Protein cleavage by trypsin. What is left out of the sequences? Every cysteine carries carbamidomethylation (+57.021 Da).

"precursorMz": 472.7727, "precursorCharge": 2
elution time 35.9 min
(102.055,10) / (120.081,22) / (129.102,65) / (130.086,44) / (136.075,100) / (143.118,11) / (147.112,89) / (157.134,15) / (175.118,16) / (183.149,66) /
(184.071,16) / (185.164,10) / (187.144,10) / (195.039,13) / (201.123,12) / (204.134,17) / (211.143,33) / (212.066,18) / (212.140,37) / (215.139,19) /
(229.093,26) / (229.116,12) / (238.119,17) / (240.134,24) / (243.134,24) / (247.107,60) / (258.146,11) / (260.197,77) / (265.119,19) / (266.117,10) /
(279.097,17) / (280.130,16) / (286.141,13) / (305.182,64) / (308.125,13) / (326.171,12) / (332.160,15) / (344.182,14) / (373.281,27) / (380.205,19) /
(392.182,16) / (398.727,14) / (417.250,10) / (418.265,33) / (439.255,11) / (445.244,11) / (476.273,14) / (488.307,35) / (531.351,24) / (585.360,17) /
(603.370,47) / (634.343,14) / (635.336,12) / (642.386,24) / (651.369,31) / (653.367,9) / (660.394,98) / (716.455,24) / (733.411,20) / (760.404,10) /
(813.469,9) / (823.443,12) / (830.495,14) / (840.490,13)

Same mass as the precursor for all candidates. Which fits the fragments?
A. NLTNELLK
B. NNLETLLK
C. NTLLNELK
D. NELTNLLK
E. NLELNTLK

Choice B (NNLETLLK). b and y ions that find a matching peak: 4 for A, 7 for B, 3 for C, 4 for D and 3 for E.

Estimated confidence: very high
Explained peaks:
- y(1), 147.112
- y(2), 260.197
- y(1)-18, 129.102
- y(5), 603.370
- y(1)-17, 130.086
- y(3), 373.281
- b(2), 229.093
- y(6), 716.455
- b(2)-17, 212.066
- y(5)-18, 585.360
- internal LET, 344.182
- y(7), 830.495
- internal LET-18, 326.171
- Imm-E, 102.055
- y(7)-17, 813.469